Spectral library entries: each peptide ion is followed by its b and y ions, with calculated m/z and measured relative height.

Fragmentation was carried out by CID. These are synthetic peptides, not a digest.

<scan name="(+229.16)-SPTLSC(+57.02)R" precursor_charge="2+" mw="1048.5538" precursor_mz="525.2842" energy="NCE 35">
<mass>175.119 268.136 317.202 318.660 335.150 367.187 414.255 422.182 515.303 535.266 628.387 636.313 715.419 733.366 875.449</mass>
<y>160 10 460 20 60 20 40 70 400 110 410 60 380 999 270</y>
<ion>"y1" "y4++" "b1" "y5++" "y2" "y6++" "b2" "y3" "b3" "y4" "b4" "y5" "b5" "y6" "b6"</ion>
</scan>

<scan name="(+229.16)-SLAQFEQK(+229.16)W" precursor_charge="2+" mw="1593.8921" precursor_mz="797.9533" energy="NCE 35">
<mass>317.202 430.286 483.766 501.323 562.355 629.382 639.856 690.414 695.908 776.450 819.456 905.493 966.525 1033.552 1094.583 1165.620 1278.704</mass>
<y>260 310 10 360 260 450 20 410 999 370 270 450 480 240 250 410 190</y>
<ion>"b1" "b2" "y5++" "b3" "y2" "b4" "y8++" "y3" "b8++" "b5" "y4" "b6" "y5" "b7" "y6" "y7" "y8"</ion>
</scan>

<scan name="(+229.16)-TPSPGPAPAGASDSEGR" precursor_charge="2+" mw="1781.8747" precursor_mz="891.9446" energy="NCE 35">
<mass>331.218 361.183 448.215 473.715 515.303 557.760 563.242 586.271 612.355 634.797 650.274 669.377 678.313 721.311 726.839 766.430 778.333 837.467 849.370 946.422 1005.557 1017.460 1062.578 1114.512 1133.615 1171.534 1220.647 1268.587 1335.674 1355.619 1422.706 1452.671 1551.749 1608.770</mass>
<y>310 10 480 70 240 40 30 20 10 589 60 100 40 30 220 20 150 280 50 589 150 40 40 190 80 130 30 490 460 60 30 999 100 30</y>
<ion>"b1" "y3" "y4" "y10++" "b3" "y12++" "y5" "y13++" "b4" "y14++" "y6" "b5" "y15++" "y7" "y16++" "b6" "y8" "b7" "y9" "y10" "b9" "y11" "b10" "y12" "b11" "y13" "b12" "y14" "b13" "y15" "b14" "y16" "b15" "b16"</ion>
</scan>

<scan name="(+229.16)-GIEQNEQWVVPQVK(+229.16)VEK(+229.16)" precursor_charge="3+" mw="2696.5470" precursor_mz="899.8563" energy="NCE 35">
<mass>287.192 376.276 400.276 481.326 505.318 529.318 530.860 594.889 604.387 643.416 657.377 692.950 742.484 771.420 835.524 961.645 964.074 1021.096 1028.521 1047.591 1060.713 1085.125 1097.125 1149.646 1161.646 1188.772 1206.189 1214.600 1285.824 1313.669 1384.893 1412.737 1483.961</mass>
<y>20 80 60 40 80 80 40 30 50 999 140 220 60 90 290 70 20 40 250 110 50 60 100 40 150 20 20 140 639 140 110 270 30</y>
<ion>"b1" "y1" "b2" "y4++" "y2" "b3" "y5++" "y6++" "y3" "y7++" "b4" "y8++" "y9++" "b5" "y10++" "y4" "y12++" "y13++" "b7" "b14++" "y5" "y14++" "b15++" "y15++" "b16++" "y6" "y16++" "b8" "y7" "b9" "y8" "b10" "y9"</ion>
</scan>

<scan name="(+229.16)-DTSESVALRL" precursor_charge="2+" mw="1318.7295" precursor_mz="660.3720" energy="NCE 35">
<mass>288.203 345.197 401.287 437.753 446.245 472.324 533.277 571.393 594.825 662.319 749.352 787.467 848.420 874.499 919.457 975.547 1032.541</mass>
<y>40 260 30 10 90 60 120 50 999 30 220 60 280 140 480 360 170</y>
<ion>"y2" "b1" "y3" "y8++" "b2" "y4" "b3" "y5" "b9++" "b4" "b5" "y7" "b6" "y8" "b7" "y9" "b8"</ion>
</scan>

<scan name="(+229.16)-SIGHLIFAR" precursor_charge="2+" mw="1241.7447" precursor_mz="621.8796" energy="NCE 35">
<mass>175.119 246.156 312.687 317.202 369.229 378.729 393.224 407.240 425.771 430.286 463.782 487.308 499.305 506.309 534.824 624.367 737.451 756.452 813.473 850.535 926.557 997.603 1068.640</mass>
<y>40 50 629 410 999 10 190 40 759 270 40 480 440 260 140 220 649 300 719 639 460 250 420</y>
<ion>"y1" "y2" "b4++" "b1" "b5++" "y6++" "y3" "y7++" "b6++" "b2" "y8++" "b3" "b7++" "y4" "b8++" "b4" "b5" "y6" "y7" "b6" "y8" "b7" "b8"</ion>
</scan>